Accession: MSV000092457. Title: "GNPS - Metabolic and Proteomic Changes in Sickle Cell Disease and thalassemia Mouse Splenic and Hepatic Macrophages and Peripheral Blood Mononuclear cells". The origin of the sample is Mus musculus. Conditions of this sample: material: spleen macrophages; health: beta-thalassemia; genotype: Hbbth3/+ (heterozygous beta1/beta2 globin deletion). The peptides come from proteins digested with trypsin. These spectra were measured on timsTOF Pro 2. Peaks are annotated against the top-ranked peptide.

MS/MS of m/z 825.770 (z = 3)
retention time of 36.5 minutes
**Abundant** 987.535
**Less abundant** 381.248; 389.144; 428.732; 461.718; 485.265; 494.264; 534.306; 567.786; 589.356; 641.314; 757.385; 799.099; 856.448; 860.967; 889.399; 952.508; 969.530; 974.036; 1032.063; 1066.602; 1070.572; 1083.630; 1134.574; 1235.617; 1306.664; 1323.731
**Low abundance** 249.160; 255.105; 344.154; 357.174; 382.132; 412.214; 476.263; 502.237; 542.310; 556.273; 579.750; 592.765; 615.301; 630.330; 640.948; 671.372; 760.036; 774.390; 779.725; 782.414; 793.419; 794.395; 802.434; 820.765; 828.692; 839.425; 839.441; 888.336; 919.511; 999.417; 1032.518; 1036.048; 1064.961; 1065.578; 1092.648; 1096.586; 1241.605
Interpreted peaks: 987.535 y9, 1134.574 y10, 494.264 y9 2+, 856.448 b8, 969.530 b9, 757.385 b7, 641.314 internal-PSDVLE, 485.265 y9-H2O 2+, 1306.664 y12, 1235.617 y11, 1323.731 b13-H2O, 567.786 y10 2+, 589.356 y5, 952.508 b9-NH3, 1070.572 y10-CH4SO, 1065.578 b10-NH3, 344.154 internal-NTQ, 839.425 b8-NH3, 476.263 y4
Top candidate: LNSNTQVVLLSATM(ox)PSDVLEVTK
Match confidence: 90%
Not ruled out: -
PTMs: oxidation on M14 | Theoretical neutral mass: 2474.2938 Da | Cleavages seen: 9 of 22 | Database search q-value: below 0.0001 | Taxon: Mus musculus | Order not fixed by the main ion series: L1-V7, L10-S11, P15-V18, E20-K23